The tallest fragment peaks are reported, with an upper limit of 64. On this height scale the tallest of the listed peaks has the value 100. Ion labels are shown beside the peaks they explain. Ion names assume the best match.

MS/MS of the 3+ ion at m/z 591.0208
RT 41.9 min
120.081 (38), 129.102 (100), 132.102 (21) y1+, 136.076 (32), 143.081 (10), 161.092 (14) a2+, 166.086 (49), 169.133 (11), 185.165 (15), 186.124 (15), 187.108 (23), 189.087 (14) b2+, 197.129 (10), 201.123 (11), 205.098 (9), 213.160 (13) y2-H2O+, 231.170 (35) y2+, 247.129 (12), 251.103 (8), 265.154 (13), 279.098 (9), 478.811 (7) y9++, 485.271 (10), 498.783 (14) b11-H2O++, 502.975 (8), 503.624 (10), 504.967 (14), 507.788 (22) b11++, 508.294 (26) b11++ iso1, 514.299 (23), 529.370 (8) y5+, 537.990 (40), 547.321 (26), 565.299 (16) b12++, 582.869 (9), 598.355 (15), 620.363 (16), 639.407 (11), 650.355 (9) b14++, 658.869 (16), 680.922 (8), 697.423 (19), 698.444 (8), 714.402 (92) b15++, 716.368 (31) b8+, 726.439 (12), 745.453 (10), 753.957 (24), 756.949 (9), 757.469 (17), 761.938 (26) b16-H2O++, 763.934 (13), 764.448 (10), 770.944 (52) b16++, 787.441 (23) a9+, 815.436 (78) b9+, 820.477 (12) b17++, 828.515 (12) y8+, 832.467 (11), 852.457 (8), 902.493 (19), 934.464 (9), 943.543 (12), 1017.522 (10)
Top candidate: STGGRVSAVKADLGKIVL
Chance of being right: 99%
Also possible: n/a
Mods: none | Theoretical neutral mass: 1770.0363 Da | Precursor mass error: +2.4 ppm | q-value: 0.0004 | Residues whose order the peaks leave open: S1-T2, G3-A8

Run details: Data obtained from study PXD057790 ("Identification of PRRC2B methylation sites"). Derived from Homo sapiens. Sample details: strain: HEK 293T; extract: chymotrypsin digest. The enzyme used for digestion was chymotrypsin. Spectra from Q Exactive, fragmentation method HCD.